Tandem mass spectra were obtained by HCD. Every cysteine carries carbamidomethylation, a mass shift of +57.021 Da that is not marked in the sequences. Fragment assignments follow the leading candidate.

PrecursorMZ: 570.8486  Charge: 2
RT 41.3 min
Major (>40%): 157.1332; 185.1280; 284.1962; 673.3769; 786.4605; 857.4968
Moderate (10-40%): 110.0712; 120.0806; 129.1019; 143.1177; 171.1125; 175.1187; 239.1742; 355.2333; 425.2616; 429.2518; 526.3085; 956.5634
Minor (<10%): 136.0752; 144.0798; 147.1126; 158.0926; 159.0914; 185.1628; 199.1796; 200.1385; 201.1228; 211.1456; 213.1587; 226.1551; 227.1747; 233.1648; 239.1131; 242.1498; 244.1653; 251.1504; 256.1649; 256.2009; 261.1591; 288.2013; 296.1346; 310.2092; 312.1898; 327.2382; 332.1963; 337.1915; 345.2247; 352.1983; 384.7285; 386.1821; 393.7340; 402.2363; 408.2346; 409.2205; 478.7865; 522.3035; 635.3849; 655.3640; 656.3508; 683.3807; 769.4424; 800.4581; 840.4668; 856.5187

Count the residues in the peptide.
Its length is 10 residues.

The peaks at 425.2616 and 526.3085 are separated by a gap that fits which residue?
A residue mass of 101.0477, that of threonine (T), matches the observed gap of 101.0469.

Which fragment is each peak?
175.1187 -> y1 +R, 288.2013 -> y2 +L, 425.2616 -> y3 +H, 526.3085 -> y4 +T, 673.3769 -> y5 +F, 337.1915 -> y5^2, 786.4605 -> y6 +I, 393.7340 -> y6^2, 857.4968 -> y7 +A, 429.2518 -> y7^2, 956.5634 -> y8 +V, 478.7865 -> y8^2, 185.1280 -> b2 +AL, 284.1962 -> b3 +V, 355.2333 -> b4 +A, 158.0926 -> y1-NH3, 408.2346 -> y3-NH3, 655.3640 -> y5-H2O, 656.3508 -> y5-NH3, 384.7285 -> y6-H2O^2, 840.4668 -> y7-NH3, 157.1332 -> a2, 256.2009 -> a3, 327.2382 -> a4, 143.1177 -> internal VA-CO, 171.1125 -> internal VA, 185.1628 -> internal LV-CO, 213.1587 -> internal LV, 233.1648 -> internal IF-CO, 239.1131 -> internal TH, 251.1504 -> internal HL, 261.1591 -> internal IF, 332.1963 -> internal AIF, 352.1983 -> internal THL, 386.1821 -> internal FTH, 110.0712 -> H immonium, 120.0806 -> F immonium

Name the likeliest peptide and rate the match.
ALVAIFTHLR
Estimated probability: 99%
Not ruled out: none in contention